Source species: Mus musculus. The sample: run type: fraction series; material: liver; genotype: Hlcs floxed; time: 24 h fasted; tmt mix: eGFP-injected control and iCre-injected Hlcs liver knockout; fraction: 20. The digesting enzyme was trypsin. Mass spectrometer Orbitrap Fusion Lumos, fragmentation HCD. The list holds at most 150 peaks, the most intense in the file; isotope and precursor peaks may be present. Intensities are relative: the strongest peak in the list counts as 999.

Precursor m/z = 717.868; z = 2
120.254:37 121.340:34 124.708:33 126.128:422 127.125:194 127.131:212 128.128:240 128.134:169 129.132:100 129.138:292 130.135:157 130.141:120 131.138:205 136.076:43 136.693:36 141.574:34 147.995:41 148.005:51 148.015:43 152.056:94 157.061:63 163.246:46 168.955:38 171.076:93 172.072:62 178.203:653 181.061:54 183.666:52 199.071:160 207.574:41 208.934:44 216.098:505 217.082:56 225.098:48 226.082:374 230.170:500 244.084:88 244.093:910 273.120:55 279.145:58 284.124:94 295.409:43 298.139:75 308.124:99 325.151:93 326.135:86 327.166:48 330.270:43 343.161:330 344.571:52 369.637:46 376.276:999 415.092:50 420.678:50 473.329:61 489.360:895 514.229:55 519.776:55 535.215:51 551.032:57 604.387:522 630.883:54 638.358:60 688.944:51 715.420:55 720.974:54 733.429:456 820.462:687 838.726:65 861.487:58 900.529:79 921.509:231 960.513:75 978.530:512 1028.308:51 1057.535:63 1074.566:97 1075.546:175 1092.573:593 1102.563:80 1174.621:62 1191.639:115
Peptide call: NEVNGTSEDIK[+229.1629]
Confidence in the match: confident, 99%
Theoretical neutral mass: 1433.7201 Da
Intensity explained: 77%
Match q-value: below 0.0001
Protein: Luc7-like protein 3 (Luc7l3, Q5SUF2)
Position in protein: 414-424
Measured neutral mass: 1433.721 Da
Order not fixed by the main ion series: N1-E2
Fragment assignments:
  126.128 tag reporter
  127.125 tag reporter
  127.131 tag reporter
  128.128 tag reporter
  128.134 tag reporter
  129.132 tag reporter
  129.138 tag reporter
  130.135 tag reporter
  130.141 tag reporter
  131.138 tag reporter
  172.072 int NG
  199.071 int SE-H2O
  216.098 a2
  217.082 int SE
  226.082 b2-H2O
  230.170 whole tag
  244.093 b2
  273.120 int NGT
  325.151 b3-H2O
  326.135 b3-NH3
  343.161 b3
  376.276 y1
  489.360 y2
  514.229 b5
  604.387 y3
  715.420 y4-H2O
  733.429 y4
  820.462 y5
  921.509 y6
  960.513 y7-H2O
  978.530 y7
  1074.566 y8-H2O
  1075.546 y8-NH3
  1092.573 y8
  1174.621 y9-NH3
  1191.639 y9